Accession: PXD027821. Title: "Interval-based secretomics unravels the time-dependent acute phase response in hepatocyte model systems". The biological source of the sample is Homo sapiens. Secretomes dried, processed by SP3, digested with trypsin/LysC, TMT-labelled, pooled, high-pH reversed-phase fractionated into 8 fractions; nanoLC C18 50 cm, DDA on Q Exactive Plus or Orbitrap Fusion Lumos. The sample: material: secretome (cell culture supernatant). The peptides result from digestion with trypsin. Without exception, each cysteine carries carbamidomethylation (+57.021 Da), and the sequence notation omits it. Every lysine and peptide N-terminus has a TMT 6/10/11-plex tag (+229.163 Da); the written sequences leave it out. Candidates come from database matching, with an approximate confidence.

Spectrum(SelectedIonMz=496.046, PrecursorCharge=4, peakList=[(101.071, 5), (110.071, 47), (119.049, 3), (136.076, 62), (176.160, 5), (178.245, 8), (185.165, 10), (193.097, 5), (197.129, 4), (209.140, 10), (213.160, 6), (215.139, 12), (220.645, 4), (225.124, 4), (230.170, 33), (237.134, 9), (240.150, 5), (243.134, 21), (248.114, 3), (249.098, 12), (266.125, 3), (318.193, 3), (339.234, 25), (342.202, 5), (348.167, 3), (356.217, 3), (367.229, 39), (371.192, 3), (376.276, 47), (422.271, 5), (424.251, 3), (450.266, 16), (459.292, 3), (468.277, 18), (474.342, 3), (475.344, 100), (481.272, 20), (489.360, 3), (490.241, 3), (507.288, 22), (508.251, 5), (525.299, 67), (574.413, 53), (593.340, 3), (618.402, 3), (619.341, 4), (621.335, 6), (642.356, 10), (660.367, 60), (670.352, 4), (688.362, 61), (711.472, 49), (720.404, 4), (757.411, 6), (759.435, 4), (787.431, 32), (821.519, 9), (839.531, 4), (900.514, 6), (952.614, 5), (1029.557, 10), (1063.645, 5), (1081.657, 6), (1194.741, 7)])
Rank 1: HTGYVIELQHVVK
Est. probability: 0.99
Modifications: only the fixed ones | Molecular formula: C86[13C]8H151N21[15N]2O23 | Theoretical neutral mass: 1980.1562 Da | Share of listed intensity explained: 86% | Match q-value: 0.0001 | Order not shown by the fragments: none
Explained peaks: imm(Q) (101.07), imm(H) (110.07), imm(Y) (136.08), internal-VI-CO (185.17), internal-HV-CO (209.14), internal-VI (213.16), internal-IE-CO (215.14), internal-IE-H2O (225.12), cleaved tag (230.17), internal-HV (237.13), internal-IE (243.13), internal-QH (266.13), a1 (339.23), internal-VIE (342.20), internal-IEL (356.22), b1 (367.23), internal-ELQ (371.19), y1 (376.28), b2-H2O (450.27), b2 (468.28), y2 (475.34), b3-H2O (507.29), internal-ELQH (508.25), b3 (525.30), y3 (574.41), a4 (660.37), b4-H2O (670.35), b4 (688.36), y4 (711.47), a5 (759.44), b5 (787.43), y5 (839.53), b6 (900.51), y6 (952.61), b7 (1029.56), y7-H2O (1063.65), y7 (1081.66), y8 (1194.74)